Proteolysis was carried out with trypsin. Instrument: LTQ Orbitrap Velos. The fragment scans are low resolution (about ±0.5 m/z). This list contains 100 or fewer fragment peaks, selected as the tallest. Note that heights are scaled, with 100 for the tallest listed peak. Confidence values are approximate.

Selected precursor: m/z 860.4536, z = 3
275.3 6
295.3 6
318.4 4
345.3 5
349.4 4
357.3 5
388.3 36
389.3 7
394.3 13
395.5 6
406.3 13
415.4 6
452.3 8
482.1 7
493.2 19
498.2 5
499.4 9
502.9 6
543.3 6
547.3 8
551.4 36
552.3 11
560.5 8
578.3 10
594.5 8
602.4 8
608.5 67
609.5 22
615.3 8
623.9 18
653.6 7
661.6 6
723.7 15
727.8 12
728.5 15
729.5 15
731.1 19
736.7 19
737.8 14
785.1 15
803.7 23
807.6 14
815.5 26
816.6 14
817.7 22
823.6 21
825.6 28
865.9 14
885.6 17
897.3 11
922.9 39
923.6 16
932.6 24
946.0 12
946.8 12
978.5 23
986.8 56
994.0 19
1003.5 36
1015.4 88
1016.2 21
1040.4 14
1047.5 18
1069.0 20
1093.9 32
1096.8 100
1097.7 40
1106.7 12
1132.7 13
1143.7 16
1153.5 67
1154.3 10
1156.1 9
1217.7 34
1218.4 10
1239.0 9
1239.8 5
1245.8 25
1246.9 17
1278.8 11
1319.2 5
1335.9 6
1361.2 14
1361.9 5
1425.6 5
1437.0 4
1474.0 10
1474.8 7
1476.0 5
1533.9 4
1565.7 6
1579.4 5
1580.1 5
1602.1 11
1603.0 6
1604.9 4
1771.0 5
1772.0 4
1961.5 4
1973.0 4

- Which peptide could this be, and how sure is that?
  M[+15.9949]FVVTGPALAEIDLQELQGYLQK
Confidence in the match: confident, 99%

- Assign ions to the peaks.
  275.3  y2
388.3  y3
551.4  y4
608.5  y5
736.7  y6
978.5  y8
1106.7  y9
994.0  y18²⁺
1093.9  y20²⁺
295.3  b2
394.3  b3
493.2  b4
594.5  b5
932.6  b9
1003.5  b10
1132.7  b11
1245.8  b12
1474.0  b14
1602.1  b15
865.9  b16²⁺
922.9  b17²⁺
986.8  b18²⁺
1015.4  b19²⁺
1096.8  b20²⁺
1153.5  b21²⁺
815.5  y14-H2O²⁺
728.5  b14-H2O²⁺
389.3  y3 13C
552.3  y4 13C
609.5  y5 13C
1246.9  b12 13C
1474.8  b14 13C
1603.0  b15 13C

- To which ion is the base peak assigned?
  The signal at m/z 1096.8 corresponds to b20²⁺, namely the first 20 residues (MFVVTGPALAEIDLQELQGY), charge 2+.